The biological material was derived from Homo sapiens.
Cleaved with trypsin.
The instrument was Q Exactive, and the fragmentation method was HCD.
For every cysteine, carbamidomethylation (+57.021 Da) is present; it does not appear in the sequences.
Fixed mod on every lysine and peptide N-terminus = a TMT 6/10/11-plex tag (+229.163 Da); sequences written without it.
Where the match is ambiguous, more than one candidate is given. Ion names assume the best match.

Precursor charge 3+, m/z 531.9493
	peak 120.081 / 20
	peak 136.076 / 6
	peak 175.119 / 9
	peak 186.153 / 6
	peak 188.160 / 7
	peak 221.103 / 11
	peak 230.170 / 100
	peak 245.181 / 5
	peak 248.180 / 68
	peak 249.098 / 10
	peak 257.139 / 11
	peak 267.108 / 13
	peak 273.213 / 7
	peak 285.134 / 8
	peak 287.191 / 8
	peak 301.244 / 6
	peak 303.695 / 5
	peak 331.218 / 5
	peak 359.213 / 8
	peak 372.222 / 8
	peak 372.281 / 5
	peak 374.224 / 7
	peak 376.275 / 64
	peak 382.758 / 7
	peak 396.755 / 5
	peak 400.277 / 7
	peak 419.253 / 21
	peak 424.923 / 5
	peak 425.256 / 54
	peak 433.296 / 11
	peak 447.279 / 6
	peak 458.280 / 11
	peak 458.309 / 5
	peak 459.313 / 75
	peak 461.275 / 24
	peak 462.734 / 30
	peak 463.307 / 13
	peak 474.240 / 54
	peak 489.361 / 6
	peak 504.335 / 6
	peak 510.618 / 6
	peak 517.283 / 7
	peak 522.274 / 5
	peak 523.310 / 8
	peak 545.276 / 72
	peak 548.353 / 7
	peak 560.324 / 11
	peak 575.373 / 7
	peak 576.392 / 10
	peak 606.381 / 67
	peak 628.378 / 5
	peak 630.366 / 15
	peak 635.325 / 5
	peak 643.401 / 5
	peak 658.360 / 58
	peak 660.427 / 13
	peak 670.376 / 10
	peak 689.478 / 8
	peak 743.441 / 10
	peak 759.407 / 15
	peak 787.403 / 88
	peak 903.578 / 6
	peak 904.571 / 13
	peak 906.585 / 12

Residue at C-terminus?
Lysine, i.e. K.

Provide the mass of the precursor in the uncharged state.
1592.826 Da, calculated as (m/z − 1.00728) × 3.

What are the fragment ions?
y1: 376.275
y2: 523.310
y3: 670.376
b1: 359.213
b2: 474.240
b3: 545.276
b4: 658.360
b5: 787.403
b6^2: 462.734
y2-CH4SO: 459.313
y3-CH4SO: 606.381
y4-CH4SO: 743.441
a1: 331.218
a3: 517.283
a4: 630.366
a5: 759.407
parent-CH4SO^3: 510.618
F immonium: 120.081
whole tag: 230.170

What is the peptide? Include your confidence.
EDAIEHFM[Oxidation]K (0.99)

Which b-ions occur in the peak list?
b1, b2, b3, b4, b5 and b6.

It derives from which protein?
Poly [ADP-ribose] polymerase 1 (PARP1, P09874), residues 608 to 616.

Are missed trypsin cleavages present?
Zero.

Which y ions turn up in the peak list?
y1, y2 and y3.